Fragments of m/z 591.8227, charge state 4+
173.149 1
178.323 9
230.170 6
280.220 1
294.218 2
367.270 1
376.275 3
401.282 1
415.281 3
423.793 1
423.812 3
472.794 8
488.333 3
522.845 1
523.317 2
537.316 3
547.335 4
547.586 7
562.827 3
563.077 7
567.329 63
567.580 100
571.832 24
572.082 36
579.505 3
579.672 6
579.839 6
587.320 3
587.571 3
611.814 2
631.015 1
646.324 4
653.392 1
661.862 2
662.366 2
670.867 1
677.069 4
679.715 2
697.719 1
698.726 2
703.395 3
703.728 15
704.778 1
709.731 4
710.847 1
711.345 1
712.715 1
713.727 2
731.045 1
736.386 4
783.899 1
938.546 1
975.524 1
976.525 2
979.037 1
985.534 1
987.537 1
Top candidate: [+229.1629]-K[+229.1629]LEDEC[+45.9877]S[+79.9663]ELK[+229.1629]K[+229.1629] (0.99)
Modifications: a TMT 6/10/11-plex tag on the N-terminus, a TMT 6/10/11-plex tag on K1, methylthio (MMTS) blocking on C6, phosphorylation on S7, a TMT 6/10/11-plex tag on K10 and a TMT 6/10/11-plex tag on K11; Molecular formula: C88[13C]16H179N18[15N]4O32PS2; Monoisotopic mass: 2363.2653 Da; Precursor error: -1.5 ppm; Intensity explained: 64%; Cleavages seen: 9 of 10; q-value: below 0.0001
Fragment matches: 567.580 [prec-H3PO4++++ iso1] | 567.329 [prec-H3PO4++++] | 571.832 [y5++] | 472.794 [b4++] | 230.170 [tag ion] | 646.324 [y6++] | 537.316 [b5++] | 587.571 [prec-NH3++++] | 423.812 [y3++] | 587.320 [prec-H2O++++] | 488.333 [y4++] | 415.281 [b3++] | 562.827 [y5-H2O++] | 376.275 [y1] | 662.366 [y7-H3PO4++ iso1] | 661.862 [y7-H3PO4++] | 294.218 [b1++] | 611.814 [b6++] | 367.270 [y2++] | 783.899 [y9-H3PO4++] | 711.345 [y7++ iso1] | 710.847 [y7++] | 522.845 [y5-H3PO4++]

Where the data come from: Sample species: Mus musculus. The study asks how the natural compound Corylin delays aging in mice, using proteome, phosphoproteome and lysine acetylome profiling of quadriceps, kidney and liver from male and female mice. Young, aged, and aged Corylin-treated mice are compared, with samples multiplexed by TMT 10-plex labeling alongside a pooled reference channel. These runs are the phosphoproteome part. Sample details: strain: C57BL/6J; material: quadriceps muscle; extract: TiO2 phosphopeptide enrichment (acetyl-lysine flow-through); sex: female; mixed groups: young, aged, aged + Corylin, pooled reference. Digestion of the proteins employed trypsin. Data acquired on Orbitrap Fusion Lumos.